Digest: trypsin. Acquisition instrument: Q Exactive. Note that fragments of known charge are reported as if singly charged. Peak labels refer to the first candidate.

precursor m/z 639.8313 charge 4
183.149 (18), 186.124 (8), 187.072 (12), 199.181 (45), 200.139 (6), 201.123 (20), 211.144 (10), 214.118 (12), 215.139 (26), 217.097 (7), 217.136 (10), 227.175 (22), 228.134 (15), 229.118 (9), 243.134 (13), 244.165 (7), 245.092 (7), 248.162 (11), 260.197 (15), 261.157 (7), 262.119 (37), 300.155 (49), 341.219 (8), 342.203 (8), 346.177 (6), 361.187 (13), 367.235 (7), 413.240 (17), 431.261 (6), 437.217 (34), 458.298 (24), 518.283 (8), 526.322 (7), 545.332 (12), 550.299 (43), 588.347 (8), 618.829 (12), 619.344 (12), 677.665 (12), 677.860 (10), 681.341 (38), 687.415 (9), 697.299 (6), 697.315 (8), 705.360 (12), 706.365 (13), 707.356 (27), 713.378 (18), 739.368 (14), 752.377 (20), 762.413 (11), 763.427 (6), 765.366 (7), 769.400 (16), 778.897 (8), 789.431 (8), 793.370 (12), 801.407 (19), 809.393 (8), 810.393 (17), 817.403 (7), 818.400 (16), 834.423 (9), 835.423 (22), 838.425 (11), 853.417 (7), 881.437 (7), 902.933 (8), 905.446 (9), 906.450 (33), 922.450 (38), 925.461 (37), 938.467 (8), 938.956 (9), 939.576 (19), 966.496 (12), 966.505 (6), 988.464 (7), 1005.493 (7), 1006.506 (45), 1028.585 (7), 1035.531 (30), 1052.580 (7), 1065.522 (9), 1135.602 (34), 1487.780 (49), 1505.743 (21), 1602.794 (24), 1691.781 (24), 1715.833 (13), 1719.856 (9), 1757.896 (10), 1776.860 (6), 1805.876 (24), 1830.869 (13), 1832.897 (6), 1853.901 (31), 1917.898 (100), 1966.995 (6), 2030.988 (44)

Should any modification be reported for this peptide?
Yes, the peptide bears oxidation on M13.

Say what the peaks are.
260.197,y2
518.283,y4
801.407,y13++
1715.833,y14
1830.869,y15
1917.898,y16
2030.988,y17
677.665,y17+++
187.072,b2
300.155,b3
413.240,b4
526.322,b5
769.400,y13-CH4SO++
1853.901,y16-CH4SO
1966.995,y17-CH4SO
1035.531,b10-NH3
342.203,int DLL

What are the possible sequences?
ADLLIISDNPHQM(ox)DAFKLEEIK
Confidence: very strong
Also possible: nothing close

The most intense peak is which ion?
m/z 1917.898 is labelled y16, which refers to the last 16 residues (SDNPHQMDAFKLEEIK), charge 1+.

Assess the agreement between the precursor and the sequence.
Theoretical m/z = 639.8308, thus error = +0.8 ppm.

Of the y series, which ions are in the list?
y2, y4, y13, y14, y15, y16 and y17.

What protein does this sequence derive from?
Amidohydrolase 3 domain-containing protein (NEMVEDRAFT_v1g202708, A7RVE1), residues 521 to 542; it is shared, with other genes numbering 2.